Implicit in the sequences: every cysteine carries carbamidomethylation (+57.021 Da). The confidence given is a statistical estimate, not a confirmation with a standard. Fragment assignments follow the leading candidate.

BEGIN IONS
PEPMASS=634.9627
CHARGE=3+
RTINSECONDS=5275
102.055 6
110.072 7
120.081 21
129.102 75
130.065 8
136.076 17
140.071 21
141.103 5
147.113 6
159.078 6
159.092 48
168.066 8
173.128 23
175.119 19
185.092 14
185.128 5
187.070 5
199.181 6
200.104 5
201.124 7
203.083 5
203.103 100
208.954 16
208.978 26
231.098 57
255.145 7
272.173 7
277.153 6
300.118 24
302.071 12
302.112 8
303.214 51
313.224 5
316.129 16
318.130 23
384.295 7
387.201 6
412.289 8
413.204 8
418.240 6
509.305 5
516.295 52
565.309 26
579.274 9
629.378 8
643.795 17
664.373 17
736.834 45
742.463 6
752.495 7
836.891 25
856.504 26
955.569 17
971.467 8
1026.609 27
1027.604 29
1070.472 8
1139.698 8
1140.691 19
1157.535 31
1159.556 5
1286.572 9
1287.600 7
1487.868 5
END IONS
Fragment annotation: 203.103 = a2, 231.098 = b2, 303.214 = y2, 159.092 = imm W, 736.834 = y11^2, 1157.535 = y9, 565.309 = y4, 836.891 = y13^2, 300.118 = b3-H2O, 173.128 = internal-SL-CO, 318.130 = b3, 120.081 = imm F, 175.119 = y1, 664.373 = y5, 643.795 = y10^2, 316.129 = internal-WE, 1286.572 = y10, 579.274 = y9^2, 413.204 = b4-H2O, 971.467 = y7, 201.124 = internal-SL, 418.240 = y3, 102.055 = imm E, 387.201 = internal-SLW, 159.078 = internal-EG-CO, 187.070 = internal-EG
Sequence: TESLWEGECFVFDKR
Probability: 99%
Mods: only the fixed ones | Elemental formula: C85H123N21O27S | Mass error: +2.3 ppm | Backbone bonds with an ion: 11 of 14
Apparently also in the isolation window: KLAVNLIPFPR [z=2] - 272.173 = y2, 313.224 = b3, 412.289 = b4, 516.295 = y4, 629.378 = y5, 742.463 = y6, 856.504 = y7, 955.569 = y8, 1026.609 = y9, 1139.698 = y10

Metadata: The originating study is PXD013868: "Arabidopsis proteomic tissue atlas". The biological source of the sample is Arabidopsis thaliana. Recorded for this sample: strain: Columbia-0; genotype: wild type. The peptides come from proteins digested with trypsin. MS/MS on Q Exactive HF, fragmentation by HCD.